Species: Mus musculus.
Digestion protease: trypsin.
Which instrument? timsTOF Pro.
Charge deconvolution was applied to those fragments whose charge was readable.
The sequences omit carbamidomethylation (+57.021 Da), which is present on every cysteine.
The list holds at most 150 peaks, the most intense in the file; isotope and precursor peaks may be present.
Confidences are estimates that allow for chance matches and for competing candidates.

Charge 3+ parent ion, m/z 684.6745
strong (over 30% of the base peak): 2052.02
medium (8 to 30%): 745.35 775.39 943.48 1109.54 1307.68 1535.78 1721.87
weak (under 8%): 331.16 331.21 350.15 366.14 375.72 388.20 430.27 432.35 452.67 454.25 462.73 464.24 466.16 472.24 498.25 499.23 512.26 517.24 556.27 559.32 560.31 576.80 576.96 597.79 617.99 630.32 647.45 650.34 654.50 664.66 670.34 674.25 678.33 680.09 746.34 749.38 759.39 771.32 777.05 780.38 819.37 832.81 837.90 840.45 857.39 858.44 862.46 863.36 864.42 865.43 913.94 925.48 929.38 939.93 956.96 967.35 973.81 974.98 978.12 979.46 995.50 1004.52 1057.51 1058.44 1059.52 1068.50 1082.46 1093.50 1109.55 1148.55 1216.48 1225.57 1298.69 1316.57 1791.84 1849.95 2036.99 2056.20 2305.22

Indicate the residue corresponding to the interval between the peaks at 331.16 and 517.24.
Delta = 186.08; match: tryptophan (W) (residue mass 186.08).

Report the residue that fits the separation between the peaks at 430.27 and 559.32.
Gap 129.05: glutamate (E), residue mass 129.04.

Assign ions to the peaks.
y3 +VGR (331.21), y4 +V (430.27), y5 +E (559.32), y7 +TN(deam) (775.39), y7²⁺ (388.20), y9 +PA (943.48), y9²⁺ (472.24), y10 +N (1057.51), y11²⁺ +H (597.79), y12 +I (1307.68), y14 +ID (1535.78), y15 +W (1721.87), y16 +K (1849.95), y16²⁺ (925.48), b3 +SDK (331.16), b4 +W (517.24), b5 +I (630.32), b6 +D (745.35), b7 +I (858.44), b8 +H (995.50), b8²⁺ (498.25), b9 +N (1109.54), y14-H2O²⁺ (759.39), b4-H2O (499.23), prec (2052.02)

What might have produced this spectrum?
SDKWIDIHNPATN(deam)EVVGR, probability 0.95